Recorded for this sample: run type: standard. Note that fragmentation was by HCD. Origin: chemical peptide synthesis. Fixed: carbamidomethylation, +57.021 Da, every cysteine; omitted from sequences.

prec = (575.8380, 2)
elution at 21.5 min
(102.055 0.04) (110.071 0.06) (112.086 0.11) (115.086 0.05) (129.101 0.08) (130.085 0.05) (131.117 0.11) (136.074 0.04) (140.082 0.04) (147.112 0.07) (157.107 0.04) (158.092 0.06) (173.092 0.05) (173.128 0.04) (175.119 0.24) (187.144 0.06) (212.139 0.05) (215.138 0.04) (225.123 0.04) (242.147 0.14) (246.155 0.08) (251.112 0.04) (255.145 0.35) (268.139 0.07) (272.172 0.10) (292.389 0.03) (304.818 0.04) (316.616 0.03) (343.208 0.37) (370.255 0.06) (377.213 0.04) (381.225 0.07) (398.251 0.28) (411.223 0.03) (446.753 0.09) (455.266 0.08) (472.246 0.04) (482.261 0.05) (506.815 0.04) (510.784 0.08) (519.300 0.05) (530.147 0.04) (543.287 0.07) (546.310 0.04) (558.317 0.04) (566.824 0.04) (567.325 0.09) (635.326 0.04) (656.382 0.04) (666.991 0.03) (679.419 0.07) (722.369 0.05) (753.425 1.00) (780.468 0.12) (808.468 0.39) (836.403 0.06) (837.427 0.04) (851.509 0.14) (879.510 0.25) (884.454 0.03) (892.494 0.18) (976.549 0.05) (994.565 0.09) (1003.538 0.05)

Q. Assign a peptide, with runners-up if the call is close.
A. LQRPLAEAPR, near certain

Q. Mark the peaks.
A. 102.06 [E immonium], 112.09 [R-NH3 immonium], 157.11 [y1-H2O], 158.09 [y1-NH3], 175.12 [y1], 225.12 [b2-NH3], 242.15 [b2], 255.15 [y2-NH3], 272.17 [y2], 343.21 [y3], 370.26 [a3], 377.21 [y7 2+], 381.23 [b3-NH3], 398.25 [b3], 411.22 [int. PLAE], 446.75 [y8-NH3 2+], 455.27 [y8 2+], 472.25 [y4], 482.26 [int. PLAEA], 510.78 [y9-NH3 2+], 519.30 [y9 2+], 543.29 [y5], 566.82 [precursor-H2O 2+], 567.33 [precursor-NH3 2+], 656.38 [y6], 679.42 [b6], 753.43 [y7], 780.47 [a7], 808.47 [b7], 851.51 [a8], 879.51 [b8], 892.49 [y8-NH3], 976.55 [b9]

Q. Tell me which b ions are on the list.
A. b2, b3, b6, b7, b8 and b9.

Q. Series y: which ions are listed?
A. y1, y2, y3, y4, y5, y6, y7, y8 and y9.

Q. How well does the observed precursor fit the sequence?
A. A theoretical m/z of 575.8382 puts the error at -0.3 ppm.

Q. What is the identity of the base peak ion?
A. The signal at m/z 753.425 is annotated y7: the last 7 residues (PLAEAPR), charge 1+.